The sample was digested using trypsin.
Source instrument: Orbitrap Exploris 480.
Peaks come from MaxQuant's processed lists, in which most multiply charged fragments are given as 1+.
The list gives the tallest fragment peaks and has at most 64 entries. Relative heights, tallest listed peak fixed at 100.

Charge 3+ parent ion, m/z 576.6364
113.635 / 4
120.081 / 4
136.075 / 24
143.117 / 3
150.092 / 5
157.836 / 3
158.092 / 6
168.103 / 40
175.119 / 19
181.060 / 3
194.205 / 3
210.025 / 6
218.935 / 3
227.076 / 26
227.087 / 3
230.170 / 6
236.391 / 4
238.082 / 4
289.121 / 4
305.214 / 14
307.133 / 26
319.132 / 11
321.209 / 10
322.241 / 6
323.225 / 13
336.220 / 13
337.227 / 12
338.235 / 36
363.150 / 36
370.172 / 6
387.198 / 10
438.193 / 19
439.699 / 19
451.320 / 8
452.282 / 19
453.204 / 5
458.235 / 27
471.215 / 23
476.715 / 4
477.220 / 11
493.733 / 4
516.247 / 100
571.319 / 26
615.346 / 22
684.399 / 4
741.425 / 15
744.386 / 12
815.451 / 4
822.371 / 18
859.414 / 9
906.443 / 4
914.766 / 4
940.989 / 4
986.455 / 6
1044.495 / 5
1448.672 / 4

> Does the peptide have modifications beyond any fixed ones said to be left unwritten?
Yes. The peptide carries the following: a TMTpro tag on the N-terminus.

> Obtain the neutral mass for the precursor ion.
Computed: 1726.887 Da. Method: (m/z − 1.00728) × 3.

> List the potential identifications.
[TMTpro]-FYEDQGLLAPDR [confident]

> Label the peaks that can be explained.
120.081,imm(F)
136.075,imm(Y)
158.092,y(1)-NH3
175.119,y(1)
305.214,intact tag
370.172,y(3)-NH3
387.198,y(3)
452.282,b(1)
458.235,y(4)
571.319,y(5)
615.346,b(2)
684.399,y(6)
741.425,y(7)
744.386,b(3)
859.414,b(4)
1044.495,b(6)

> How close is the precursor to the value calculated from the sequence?
Taking 576.6356 as the calculated m/z, the error equals +1.3 ppm.

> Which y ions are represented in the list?
y1, y3, y4, y5, y6 and y7.